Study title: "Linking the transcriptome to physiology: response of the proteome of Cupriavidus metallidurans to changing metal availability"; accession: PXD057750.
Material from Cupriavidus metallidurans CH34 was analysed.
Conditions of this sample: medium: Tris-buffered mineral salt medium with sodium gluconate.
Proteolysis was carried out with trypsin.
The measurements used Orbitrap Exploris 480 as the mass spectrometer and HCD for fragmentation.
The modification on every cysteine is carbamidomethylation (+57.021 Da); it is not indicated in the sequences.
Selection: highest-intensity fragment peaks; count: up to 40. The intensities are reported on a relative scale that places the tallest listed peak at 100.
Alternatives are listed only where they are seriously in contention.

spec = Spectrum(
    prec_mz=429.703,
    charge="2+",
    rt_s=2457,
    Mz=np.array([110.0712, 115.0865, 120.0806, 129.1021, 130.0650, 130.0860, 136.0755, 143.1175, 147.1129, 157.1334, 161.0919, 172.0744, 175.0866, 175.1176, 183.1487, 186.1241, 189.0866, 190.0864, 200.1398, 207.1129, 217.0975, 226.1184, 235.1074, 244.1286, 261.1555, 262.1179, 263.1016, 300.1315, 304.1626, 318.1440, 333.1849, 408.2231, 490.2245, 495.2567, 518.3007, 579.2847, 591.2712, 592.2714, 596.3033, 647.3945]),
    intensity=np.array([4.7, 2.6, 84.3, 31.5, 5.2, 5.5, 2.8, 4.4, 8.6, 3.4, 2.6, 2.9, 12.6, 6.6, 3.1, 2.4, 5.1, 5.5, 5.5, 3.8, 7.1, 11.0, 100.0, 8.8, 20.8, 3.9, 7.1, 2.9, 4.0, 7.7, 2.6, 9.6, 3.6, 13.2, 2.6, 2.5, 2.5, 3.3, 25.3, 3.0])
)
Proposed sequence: DFTSFNK (prob. 0.99)
Formula: C39H55N9O13 | Calculated monoisotopic mass: 857.3919 Da | Share of listed intensity explained: 73% | Order not shown by the fragments: D1-F2
Matched peaks: 235.1074 a2, 120.0806 imm(F), 129.1021 y1-H2O, 596.3033 y5, 261.1555 y2, 495.2567 y4, 408.2231 y3, 244.1286 y2-NH3, 147.1129 y1, 263.1016 b2, 130.0860 y1-NH3, 189.0866 TS internal, 262.1179 FN internal, 161.0919 TS-CO internal